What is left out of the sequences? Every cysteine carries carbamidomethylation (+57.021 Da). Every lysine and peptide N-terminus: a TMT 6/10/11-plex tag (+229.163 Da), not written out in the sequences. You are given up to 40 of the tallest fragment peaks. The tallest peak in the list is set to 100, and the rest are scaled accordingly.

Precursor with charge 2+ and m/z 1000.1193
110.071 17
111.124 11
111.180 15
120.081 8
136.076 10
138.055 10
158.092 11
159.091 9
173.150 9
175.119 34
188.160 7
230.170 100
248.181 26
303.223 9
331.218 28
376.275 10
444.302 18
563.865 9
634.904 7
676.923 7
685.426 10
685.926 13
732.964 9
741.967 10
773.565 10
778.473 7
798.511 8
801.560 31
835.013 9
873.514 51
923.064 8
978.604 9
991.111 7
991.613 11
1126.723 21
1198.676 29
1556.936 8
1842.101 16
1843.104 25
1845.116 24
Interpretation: TIKPLDAATILASAR
Confidence: 0.99
Modifications: only the fixed ones
Molecular formula: C84[13C]8H161N21[15N]2O25
Calculated mass: 1998.2243 Da
Precursor error: -0.1 ppm
Matched intensity: 64%
Protein: Transketolase (TKTL2, A0A669DGC0)
Taxon: Oreochromis niloticus
Precursor neutral mass: 1998.224 Da
Cleavage: one end was not made by the enzyme
Order not fixed by the main ion series: P4-D6, A12-A14
Interpreted peaks: 175.119 is y(1); 873.514 is y(9); 1198.676 is y(12); 778.473 is y(13)++; 835.013 is y(14)++; 331.218 is b(1); 444.302 is b(2); 801.560 is b(3); 1126.723 is b(6); 634.904 is b(8)++; 685.426 is b(9)++; 741.967 is b(10)++; 798.511 is b(11)++; 158.092 is y(1)-NH3; 732.964 is b(10)-H2O++; 303.223 is a(1); 773.565 is a(3); 991.111 is precursor-H2O++; 991.613 is precursor-NH3++; 230.170 is whole tag; 685.926 is b(9)++ isotope

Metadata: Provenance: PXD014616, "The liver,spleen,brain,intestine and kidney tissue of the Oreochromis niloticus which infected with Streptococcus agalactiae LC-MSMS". This sample is of Oreochromis niloticus niloticus origin. The sample: fraction: 10. The protease used was trypsin. Acquisition details: instrument Q Exactive, fragmentation HCD.